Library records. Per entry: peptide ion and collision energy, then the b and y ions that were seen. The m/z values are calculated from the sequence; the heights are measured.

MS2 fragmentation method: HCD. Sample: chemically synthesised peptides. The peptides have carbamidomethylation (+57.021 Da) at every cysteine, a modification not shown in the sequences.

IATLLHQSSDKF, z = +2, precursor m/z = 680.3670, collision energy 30
(166.086 74) = y1
(185.128 59) = b2
(286.176 62) = b3
(294.181 49) = y2
(399.260 38) = b4
(409.208 9) = y3
(424.698 12) = y7++
(481.241 17) = y8++
(496.240 8) = y4
(512.344 15) = b5
(537.783 20) = y9++
(583.272 28) = y5
(588.306 91) = y10++
(597.828 27) = b11++
(623.825 68) = y11++
(649.403 32) = b6
(711.331 29) = y6
(777.462 23) = b7
(848.390 100) = y7
(961.474 63) = y8
(1066.553 50) = b10
(1074.558 27) = y9
(1175.605 40) = y10
(1246.643 16) = y11

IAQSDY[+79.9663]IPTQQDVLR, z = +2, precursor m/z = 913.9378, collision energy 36
(175.119 7) = y1
(185.128 5) = b2
(288.203 4) = y2
(313.187 4) = b3
(387.271 11) = y3
(478.762 3) = y8++
(502.298 4) = y4
(630.357 5) = y5
(758.276 3) = b6
(758.416 4) = y6
(859.463 4) = y7
(956.516 100) = y8
(1069.600 13) = y9
(1312.630 5) = y10
(1427.657 4) = y11
(1514.689 8) = y12

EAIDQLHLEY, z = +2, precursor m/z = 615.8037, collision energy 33
(182.081 58) = y1
(201.087 73) = b2
(311.124 2) = y2
(314.171 5) = b3
(424.208 5) = y3
(429.198 2) = b4
(515.764 2) = y8++
(557.257 4) = b5
(561.267 65) = y4
(670.341 4) = b6
(674.351 28) = y5
(802.409 23) = y6
(807.400 8) = b7
(917.436 100) = y7
(920.484 8) = b8
(1030.520 29) = y8
(1049.526 6) = b9
(1101.557 6) = y9